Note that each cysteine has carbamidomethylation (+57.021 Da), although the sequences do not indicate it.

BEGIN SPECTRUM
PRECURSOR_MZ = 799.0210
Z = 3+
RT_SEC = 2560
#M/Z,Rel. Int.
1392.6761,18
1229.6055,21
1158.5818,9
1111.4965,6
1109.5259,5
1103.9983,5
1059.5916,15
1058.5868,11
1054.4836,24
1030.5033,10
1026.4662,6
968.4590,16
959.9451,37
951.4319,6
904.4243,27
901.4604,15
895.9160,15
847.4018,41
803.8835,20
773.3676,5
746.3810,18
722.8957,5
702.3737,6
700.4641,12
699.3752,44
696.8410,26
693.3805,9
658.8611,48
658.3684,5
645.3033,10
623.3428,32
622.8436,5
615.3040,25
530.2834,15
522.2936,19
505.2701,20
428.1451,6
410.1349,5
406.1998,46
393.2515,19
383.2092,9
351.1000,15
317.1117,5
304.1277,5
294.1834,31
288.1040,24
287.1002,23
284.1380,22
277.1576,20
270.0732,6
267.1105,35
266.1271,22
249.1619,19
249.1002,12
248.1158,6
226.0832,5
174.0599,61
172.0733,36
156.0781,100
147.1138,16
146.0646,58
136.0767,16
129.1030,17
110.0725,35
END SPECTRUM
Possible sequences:
- (+42.01)-MNGDQNSDVYAQEKQDFVQH | very strong
Modifications: acetylation on the N-terminus | Monoisotopic mass: 2394.0183 Da | Error: +9.6 ppm | Explained intensity: 62% | From protein: Farnesyl pyrophosphate synthase (FDPS, P14324) | Precursor neutral mass: 2394.041 Da | Order not shown by the fragments: G3-D4
Marked peaks:
immonium H: 110.0725
immonium Y: 136.0767
a1: 146.0646
y1: 156.0781
int NG: 172.0733
b1: 174.0599
y2-H2O: 266.1271
y2-NH3: 267.1105
y2: 284.1380
int NGD: 287.1002
b2: 288.1040
int NSD: 317.1117
y3: 383.2092
y4: 530.2834
y10^2+: 615.3040
y5: 645.3033
y11^2+: 696.8410
y12^2+: 746.3810
y6: 773.3676
y13^2+: 803.8835
y14^2+: 847.4018
y15-NH3^2+: 895.9160
y7: 901.4604
y15^2+: 904.4243
y16-NH3^2+: 959.9451
y16^2+: 968.4590
y8: 1030.5033
y18^2+: 1054.4836
y19^2+: 1111.4965
y9: 1158.5818
y10: 1229.6055
y11: 1392.6761

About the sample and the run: In terms of species, the sample is from Homo sapiens. Fragmentation technique: HCD.